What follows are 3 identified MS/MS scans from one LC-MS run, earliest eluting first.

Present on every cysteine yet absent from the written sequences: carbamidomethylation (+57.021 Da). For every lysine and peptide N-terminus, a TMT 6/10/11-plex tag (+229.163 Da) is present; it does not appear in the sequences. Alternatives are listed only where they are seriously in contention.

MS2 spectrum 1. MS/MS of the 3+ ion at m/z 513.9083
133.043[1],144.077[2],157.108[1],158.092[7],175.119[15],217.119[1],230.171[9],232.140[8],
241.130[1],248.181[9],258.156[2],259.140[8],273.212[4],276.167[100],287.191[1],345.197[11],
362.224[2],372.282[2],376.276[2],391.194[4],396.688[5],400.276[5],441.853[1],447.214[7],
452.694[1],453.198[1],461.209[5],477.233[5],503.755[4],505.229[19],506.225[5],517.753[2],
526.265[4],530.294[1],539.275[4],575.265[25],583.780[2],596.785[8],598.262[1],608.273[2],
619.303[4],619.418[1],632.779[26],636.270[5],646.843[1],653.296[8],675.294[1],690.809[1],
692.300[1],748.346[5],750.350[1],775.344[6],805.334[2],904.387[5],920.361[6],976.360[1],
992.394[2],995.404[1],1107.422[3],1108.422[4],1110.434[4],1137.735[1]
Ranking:
- DCMRELDDTR (confidence 99%)
Elemental formula: C57[13C]4H103N18[15N]O23S2
Annotation:
y_1: 175.119
y_2: 276.167
y_3: 391.194
y_4: 506.225
y_5: 619.303
y_6: 748.346
y_9(2+): 598.262
b_1: 345.197
b_2: 505.229
b_3: 636.270
b_4(2+): 396.688
b_5(2+): 461.209
b_6(2+): 517.753
b_7(2+): 575.265
b_8(2+): 632.779
y_1-H2O: 157.108
y_1-NH3: 158.092
y_2-H2O: 258.156
y_2-NH3: 259.140
b_4-NH3: 775.344
b_5-NH3: 904.387
b_5-NH3(2+): 452.694
a_2: 477.233
a_3: 608.273
immonium C(cam): 133.043
tag ion: 230.171
b_5-NH3(2+) M+1: 453.198

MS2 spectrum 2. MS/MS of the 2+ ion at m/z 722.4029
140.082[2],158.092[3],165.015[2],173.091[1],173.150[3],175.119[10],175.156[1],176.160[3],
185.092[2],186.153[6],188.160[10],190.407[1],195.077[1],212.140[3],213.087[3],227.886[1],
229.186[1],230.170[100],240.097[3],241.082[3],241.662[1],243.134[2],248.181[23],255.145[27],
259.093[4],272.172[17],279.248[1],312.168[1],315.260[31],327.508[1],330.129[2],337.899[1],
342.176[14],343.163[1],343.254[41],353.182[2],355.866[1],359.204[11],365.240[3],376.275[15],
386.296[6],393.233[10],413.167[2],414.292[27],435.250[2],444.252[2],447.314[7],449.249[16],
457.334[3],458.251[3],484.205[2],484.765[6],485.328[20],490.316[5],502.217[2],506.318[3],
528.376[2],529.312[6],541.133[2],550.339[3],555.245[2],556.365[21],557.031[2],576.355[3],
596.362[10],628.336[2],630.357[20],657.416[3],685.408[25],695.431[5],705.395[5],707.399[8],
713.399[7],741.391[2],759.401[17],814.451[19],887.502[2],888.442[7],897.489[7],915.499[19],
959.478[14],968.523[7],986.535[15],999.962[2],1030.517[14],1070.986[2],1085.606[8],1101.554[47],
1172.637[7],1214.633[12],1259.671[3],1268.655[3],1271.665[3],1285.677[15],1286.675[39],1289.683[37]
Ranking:
- LAAAEETAVSPR (confidence 99%)
Elemental formula: C59[13C]4H107N16[15N]O21
Annotation:
y_1: 175.119
y_2: 272.172
y_3: 359.204
y_5: 529.312
y_6: 630.357
y_7: 759.401
y_8: 888.442
y_9: 959.478
y_10: 1030.517
y_11: 1101.554
b_1: 343.254
b_2: 414.292
b_3: 485.328
b_4: 556.365
b_5: 685.408
b_6: 814.451
b_7: 915.499
b_8: 986.535
b_9: 1085.606
b_10: 1172.637
y_1-NH3: 158.092
y_2-NH3: 255.145
y_3-NH3: 342.176
y_7-H2O: 741.391
b_7-H2O: 897.489
b_8-H2O: 968.523
a_1: 315.260
a_2: 386.296
a_3: 457.334
a_5: 657.416
a_7: 887.502
precursor-H2O(2+): 713.399
int TA: 173.091
int SP: 185.092
int EE-H2O: 241.082
int EE: 259.093
int AEE: 330.129
int AAAE: 343.163
tag ion: 230.170

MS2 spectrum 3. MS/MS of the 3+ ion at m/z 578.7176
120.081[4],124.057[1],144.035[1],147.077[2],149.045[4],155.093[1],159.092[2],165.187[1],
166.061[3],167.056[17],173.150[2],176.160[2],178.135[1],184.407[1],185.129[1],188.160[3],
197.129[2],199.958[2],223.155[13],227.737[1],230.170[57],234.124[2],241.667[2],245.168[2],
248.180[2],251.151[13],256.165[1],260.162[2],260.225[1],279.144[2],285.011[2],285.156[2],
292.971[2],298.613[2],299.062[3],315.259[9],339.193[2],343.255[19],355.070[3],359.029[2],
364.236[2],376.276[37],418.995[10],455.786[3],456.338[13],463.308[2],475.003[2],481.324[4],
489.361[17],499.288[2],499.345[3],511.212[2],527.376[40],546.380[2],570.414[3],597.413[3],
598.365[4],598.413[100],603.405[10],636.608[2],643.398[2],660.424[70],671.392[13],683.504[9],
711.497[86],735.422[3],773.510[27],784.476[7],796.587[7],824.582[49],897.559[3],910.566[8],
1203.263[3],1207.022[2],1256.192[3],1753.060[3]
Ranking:
- ILAAILHLGNLK (confidence 99%)
Elemental formula: C76[13C]8H146N18[15N]2O18
Annotation:
y_1: 376.276
y_2: 489.361
y_3: 603.405
y_4: 660.424
y_5: 773.510
y_6: 910.566
y_6(2+): 455.786
b_1: 343.255
b_2: 456.338
b_3: 527.376
b_4: 598.413
b_5: 711.497
b_6: 824.582
b_7(2+): 481.324
y_4-NH3: 643.398
a_1: 315.259
a_4: 570.414
a_5: 683.504
a_6: 796.587
int LA: 185.129
int LH-CO: 223.155
int LH: 251.151
int LAA: 256.165
int LGN: 285.156
int ILH: 364.236
tag ion: 230.170

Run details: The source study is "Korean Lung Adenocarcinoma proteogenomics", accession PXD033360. The sample was obtained from Homo sapiens. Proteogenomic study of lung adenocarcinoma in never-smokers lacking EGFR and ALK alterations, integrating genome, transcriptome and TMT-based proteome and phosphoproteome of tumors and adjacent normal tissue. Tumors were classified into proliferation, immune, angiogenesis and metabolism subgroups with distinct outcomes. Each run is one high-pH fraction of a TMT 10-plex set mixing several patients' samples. Cleavage enzyme: trypsin. MS2 spectra: HCD, acquired on Q Exactive.